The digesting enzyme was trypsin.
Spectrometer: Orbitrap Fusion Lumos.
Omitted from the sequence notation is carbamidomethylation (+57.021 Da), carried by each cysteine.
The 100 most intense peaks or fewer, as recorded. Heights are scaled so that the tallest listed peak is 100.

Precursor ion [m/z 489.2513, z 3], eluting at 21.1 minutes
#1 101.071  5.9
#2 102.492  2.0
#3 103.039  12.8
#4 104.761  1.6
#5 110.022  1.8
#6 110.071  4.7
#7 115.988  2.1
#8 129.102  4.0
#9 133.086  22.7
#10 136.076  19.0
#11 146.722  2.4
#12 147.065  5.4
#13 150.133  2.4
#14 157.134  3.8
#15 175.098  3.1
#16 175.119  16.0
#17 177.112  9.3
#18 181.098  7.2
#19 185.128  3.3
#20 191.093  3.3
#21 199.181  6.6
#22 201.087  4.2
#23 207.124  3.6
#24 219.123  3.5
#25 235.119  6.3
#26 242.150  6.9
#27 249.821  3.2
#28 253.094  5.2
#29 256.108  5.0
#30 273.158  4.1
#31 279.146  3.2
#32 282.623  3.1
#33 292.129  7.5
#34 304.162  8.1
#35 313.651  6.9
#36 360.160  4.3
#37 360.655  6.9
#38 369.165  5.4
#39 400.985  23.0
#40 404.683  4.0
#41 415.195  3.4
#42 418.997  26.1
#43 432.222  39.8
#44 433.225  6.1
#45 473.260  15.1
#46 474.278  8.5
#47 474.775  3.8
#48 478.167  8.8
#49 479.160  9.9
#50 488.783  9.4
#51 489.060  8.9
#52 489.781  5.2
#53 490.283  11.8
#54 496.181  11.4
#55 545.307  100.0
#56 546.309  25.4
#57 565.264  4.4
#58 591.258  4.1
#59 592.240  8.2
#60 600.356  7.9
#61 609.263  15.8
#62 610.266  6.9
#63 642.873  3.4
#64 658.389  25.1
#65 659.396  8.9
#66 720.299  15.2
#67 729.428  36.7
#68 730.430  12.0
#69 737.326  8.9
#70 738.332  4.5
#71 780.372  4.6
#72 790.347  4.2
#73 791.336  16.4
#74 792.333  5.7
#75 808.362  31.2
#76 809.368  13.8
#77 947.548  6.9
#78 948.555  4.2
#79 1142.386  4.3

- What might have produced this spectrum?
  QDHDLQAILQER
Posterior probability: 99%

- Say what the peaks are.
  101.07 a1 | 110.07 imm H | 157.13 int. AI-28 | 175.12 y1 | 185.13 int. AI | 242.15 int. LQ | 253.09 int. DH | 273.16 y4(2+) | 304.16 y2 | 360.16 b6-18(2+) | 360.66 b6-17(2+) | 369.17 b6(2+) | 404.68 b7(2+) | 415.20 y3-17 | 432.22 y3 | 433.23 y3 13C | 478.17 b4-18 | 479.16 b4-17 | 496.18 b4 | 545.31 y4 | 546.31 y4 13C | 591.26 b5-18 | 592.24 b5-17 | 609.26 b5 | 610.27 b5 13C | 658.39 y5 | 659.40 y5 13C | 720.30 b6-17 | 729.43 y6 | 730.43 y6 13C | 737.33 b6 | 738.33 b6 13C | 790.35 b7-18 | 791.34 b7-17 | 792.33 b7-17 13C | 808.36 b7 | 809.37 b7 13C